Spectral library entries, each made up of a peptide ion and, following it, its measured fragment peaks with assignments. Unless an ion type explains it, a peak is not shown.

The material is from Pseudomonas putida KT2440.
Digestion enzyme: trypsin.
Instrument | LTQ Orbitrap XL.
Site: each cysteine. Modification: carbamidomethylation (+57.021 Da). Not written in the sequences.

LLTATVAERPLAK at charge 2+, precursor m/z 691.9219
129.10 33 = y1-H2O
147.11 22 = y1
199.18 100 = a2
227.18 73 = b2
328.22 9 = b3
500.30 49 = b5
578.83 79 = y11++
784.47 73 = y7
883.54 49 = y8
984.58 84 = y9
1055.61 20 = y10
1156.67 79 = y11
Chance of being right: 0.99

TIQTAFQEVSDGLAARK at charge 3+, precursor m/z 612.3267
129.10 11 = y1-H2O
187.14 100 = a2
215.14 15 = b2
230.11 4 = int QT
445.28 4 = y4
578.80 2 = y11-NH3++
615.39 13 = y6
660.85 9 = y12++
696.37 4 = y13++
746.89 17 = y14++
801.91 11 = y15-H2O++
802.41 24 = y15-NH3++
810.92 13 = y15++
817.45 22 = y8
916.52 8 = y9
1045.57 10 = y10
Chance of being right: 0.99

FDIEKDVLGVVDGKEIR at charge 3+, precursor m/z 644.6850
175.12 33 = y1
263.10 31 = b2
288.20 33 = y2
301.69 9 = y5++
408.73 21 = y7++
602.36 74 = y5
714.41 9 = y13++
717.39 100 = y6
816.45 64 = y7
972.55 37 = y9
1017.52 28 = b9
Chance of being right: 0.99